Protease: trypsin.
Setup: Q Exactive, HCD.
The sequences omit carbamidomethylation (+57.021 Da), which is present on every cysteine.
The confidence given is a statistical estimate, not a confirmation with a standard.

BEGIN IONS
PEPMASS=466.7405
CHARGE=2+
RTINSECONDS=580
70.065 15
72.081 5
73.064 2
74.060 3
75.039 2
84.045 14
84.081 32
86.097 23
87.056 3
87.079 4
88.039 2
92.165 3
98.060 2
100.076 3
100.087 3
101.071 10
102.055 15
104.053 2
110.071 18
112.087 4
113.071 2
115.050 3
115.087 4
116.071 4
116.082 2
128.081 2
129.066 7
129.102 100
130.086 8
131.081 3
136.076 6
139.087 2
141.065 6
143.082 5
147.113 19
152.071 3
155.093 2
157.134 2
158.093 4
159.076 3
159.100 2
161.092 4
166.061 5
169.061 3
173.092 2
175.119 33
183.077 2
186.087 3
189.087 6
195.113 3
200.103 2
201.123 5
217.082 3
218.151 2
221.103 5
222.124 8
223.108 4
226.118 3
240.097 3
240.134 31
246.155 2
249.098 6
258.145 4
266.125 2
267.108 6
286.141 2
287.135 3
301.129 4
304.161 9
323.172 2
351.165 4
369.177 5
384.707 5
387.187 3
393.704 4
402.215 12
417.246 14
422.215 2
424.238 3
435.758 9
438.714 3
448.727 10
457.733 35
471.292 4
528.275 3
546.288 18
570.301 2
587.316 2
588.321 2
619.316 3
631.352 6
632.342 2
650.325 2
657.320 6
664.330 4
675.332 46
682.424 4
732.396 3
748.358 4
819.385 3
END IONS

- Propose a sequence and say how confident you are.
  1. EKEELER | 0.90

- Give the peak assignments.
  84.045,imm(E-18)
84.081,imm(K-17)
86.097,imm(L/I)
102.055,a1
112.087,imm(R-17)
158.093,y1-17
175.119,y1
240.134,b2-18
258.145,b2
287.135,y2-17
304.161,y2
369.177,b3-18
387.187,b3
393.704,y6-17^2+
402.215,y6^2+
417.246,y3
457.733,prec-18^2+
528.275,y4-18
546.288,y4
657.320,y5-18
675.332,y5